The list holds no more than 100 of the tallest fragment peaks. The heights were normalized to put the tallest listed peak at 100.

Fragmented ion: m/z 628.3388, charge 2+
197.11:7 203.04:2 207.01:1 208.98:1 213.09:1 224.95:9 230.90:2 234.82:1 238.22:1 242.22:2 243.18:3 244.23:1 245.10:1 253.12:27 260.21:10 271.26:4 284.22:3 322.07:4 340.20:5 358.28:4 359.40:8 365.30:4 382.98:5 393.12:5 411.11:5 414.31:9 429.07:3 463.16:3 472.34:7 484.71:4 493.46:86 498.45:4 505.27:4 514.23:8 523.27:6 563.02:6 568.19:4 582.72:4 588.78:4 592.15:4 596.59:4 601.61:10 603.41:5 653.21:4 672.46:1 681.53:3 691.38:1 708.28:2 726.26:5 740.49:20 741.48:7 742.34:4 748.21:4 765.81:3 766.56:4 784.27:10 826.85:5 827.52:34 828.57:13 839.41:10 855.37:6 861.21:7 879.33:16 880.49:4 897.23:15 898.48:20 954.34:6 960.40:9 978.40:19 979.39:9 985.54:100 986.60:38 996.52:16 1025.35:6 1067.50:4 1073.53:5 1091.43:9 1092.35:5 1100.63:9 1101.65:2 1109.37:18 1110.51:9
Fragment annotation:
mz,ion
260.21,y_2
359.40,y_3
472.34,y_4
603.41,y_5
740.49,y_6
827.52,y_7
414.31,y_7++
898.48,y_8
985.54,y_9
493.46,y_9++
1100.63,y_10
271.26,b_2
358.28,b_3
653.21,b_6
784.27,b_7
996.52,b_9
242.22,y_2-H2O
253.12,b_2-H2O
340.20,b_3-H2O
411.11,b_4-H2O
879.33,b_8-H2O
978.40,b_9-H2O
741.48,y_6 iso1
828.57,y_7 iso1
979.39,b_9-H2O iso1
986.60,y_9 iso1
1101.65,y_10 iso1
Candidates, best first:
#1 [Acetyl]-IDSASHMIVLK: 85%
#2 something unlisted: 15%
Mods: acetylation on the N-terminus
Elemental formula: C55H94N14O17S
Calculated monoisotopic mass: 1254.6642 Da
Precursor mass error: -0.9 ppm
Backbone bonds with an ion: 9 of 10
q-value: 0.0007
Organism: Bacillus subtilis
Precursor neutral mass: 1254.663 Da
Residues the ladder does not order: L10-K11

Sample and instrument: The sample analysed here came from Bacillus subtilis subsp. subtilis str. 168. Experimental condition: strain: 168; material: cells; medium: LB; extract: anti-FLAG affinity pull-down, in-gel tryptic digest. Enzyme: trypsin. MS/MS acquired on Q Exactive Plus. MS2 resolution: low (0.5 m/z tolerance).